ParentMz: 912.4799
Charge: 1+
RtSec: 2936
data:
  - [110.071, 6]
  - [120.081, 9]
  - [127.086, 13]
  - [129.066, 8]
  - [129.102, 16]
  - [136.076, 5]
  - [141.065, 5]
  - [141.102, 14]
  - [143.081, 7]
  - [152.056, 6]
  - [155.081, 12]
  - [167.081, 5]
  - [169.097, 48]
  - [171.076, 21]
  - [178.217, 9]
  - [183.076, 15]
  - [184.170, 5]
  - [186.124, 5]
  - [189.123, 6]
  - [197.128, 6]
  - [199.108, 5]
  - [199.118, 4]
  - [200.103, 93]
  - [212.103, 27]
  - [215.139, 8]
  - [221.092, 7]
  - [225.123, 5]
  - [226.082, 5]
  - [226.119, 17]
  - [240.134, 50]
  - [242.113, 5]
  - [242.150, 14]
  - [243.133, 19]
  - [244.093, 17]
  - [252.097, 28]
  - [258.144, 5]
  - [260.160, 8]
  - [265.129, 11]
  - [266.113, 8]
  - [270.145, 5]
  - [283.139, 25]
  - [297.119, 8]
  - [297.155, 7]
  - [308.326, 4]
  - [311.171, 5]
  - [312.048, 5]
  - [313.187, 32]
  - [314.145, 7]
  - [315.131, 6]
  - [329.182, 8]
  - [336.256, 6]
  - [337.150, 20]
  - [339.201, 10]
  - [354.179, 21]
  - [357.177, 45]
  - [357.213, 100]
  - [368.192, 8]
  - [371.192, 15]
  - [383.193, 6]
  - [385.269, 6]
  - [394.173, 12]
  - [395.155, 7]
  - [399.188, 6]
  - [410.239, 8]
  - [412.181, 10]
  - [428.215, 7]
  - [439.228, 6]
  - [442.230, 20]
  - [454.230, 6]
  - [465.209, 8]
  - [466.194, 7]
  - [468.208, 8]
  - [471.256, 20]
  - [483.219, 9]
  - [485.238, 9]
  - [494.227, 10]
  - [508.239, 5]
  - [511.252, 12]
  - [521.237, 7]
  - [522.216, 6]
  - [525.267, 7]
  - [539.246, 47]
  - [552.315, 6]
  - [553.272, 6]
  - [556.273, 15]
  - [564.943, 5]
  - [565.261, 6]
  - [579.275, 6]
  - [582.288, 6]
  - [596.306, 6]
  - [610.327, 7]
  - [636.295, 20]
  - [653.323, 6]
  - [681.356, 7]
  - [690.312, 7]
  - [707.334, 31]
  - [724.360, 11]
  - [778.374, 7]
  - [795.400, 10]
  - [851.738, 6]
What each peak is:
mz,ion
357.213,y4
200.103,b2
240.134,int(PAA)
539.246,b5-NH3
357.177,int(LEN)
313.187,b3
707.334,b7-NH3
283.139,int(NPA)
354.179,int(NPAA)
636.295,b6-NH3
442.230,b4
471.256,y5
371.192,int(QLE)
556.273,b5
242.150,y3-H2O
724.360,b7
795.400,b8
412.181,int(ENPA)
339.201,y4-H2O
485.238,int(QLEN)
260.160,y3
778.374,b8-NH3
653.323,b6
189.123,y2
454.230,y5-NH3
582.288,y6-H2O
Candidate peptides: {"AQLENPAAV": "secure"}
Modified residues: none; From protein: Guanylate-binding protein 4 (GBP4, Q96PP9); Protein's organism: Homo sapiens

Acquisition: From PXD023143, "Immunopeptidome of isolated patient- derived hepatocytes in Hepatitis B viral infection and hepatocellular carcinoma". Sample: Homo sapiens. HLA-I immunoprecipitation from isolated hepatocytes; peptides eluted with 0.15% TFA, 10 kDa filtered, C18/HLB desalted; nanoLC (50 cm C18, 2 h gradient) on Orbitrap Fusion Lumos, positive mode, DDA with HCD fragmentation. Conditions of this sample: extract: HLA-I bound peptides (immunoprecipitation). No protease was used to prepare these peptides. Fragment spectra were generated by HCD and measured on Orbitrap Fusion Lumos.